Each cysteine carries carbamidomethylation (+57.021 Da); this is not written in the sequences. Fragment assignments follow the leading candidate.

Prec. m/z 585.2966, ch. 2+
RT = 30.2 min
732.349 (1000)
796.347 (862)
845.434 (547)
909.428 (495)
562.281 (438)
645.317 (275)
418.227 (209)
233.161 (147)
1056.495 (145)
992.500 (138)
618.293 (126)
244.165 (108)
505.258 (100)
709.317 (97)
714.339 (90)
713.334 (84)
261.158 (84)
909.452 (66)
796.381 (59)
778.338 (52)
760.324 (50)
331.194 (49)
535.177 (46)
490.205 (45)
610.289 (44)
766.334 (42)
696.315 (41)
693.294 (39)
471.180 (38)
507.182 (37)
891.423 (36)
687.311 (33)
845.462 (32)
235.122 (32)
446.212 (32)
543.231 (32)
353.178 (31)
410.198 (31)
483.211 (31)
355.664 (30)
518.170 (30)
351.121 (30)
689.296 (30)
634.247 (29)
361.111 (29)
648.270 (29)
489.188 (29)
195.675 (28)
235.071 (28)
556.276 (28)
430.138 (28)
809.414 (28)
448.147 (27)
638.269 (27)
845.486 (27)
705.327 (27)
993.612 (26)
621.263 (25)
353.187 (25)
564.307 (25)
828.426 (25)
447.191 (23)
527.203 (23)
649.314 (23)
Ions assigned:
244.165  y2 +PK
331.194  y3 +S
418.227  y4 +S
505.258  y5 +S
562.281  y6 +G
709.317  y7 +M[Oxidation]
796.347  y8 +S
909.428  y9 +I
1056.495  y10 +F
261.158  b2 +LF
645.317  y7-CH4SO
732.349  y8-CH4SO
778.338  y8-H2O
845.434  y9-CH4SO
891.423  y9-H2O
446.212  y9-H2O++
992.500  y10-CH4SO
233.161  a2
235.071  internal-SM[Oxidation]
Call: LFISM[Oxidation]GSSSPK
Match confidence: 0.99
Also possible: none in contention
Formula: C51H84N12O17S
Theoretical neutral mass: 1168.5798 Da
Error: -1.0 ppm
Bonds covered: 9 of 10
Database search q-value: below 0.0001
Residues whose order the peaks leave open: P10-K11

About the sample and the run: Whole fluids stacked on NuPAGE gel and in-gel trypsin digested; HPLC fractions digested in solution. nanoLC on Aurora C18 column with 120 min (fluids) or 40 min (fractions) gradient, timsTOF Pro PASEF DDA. Proteolysis was carried out with trypsin. MS instrument: timsTOF Pro.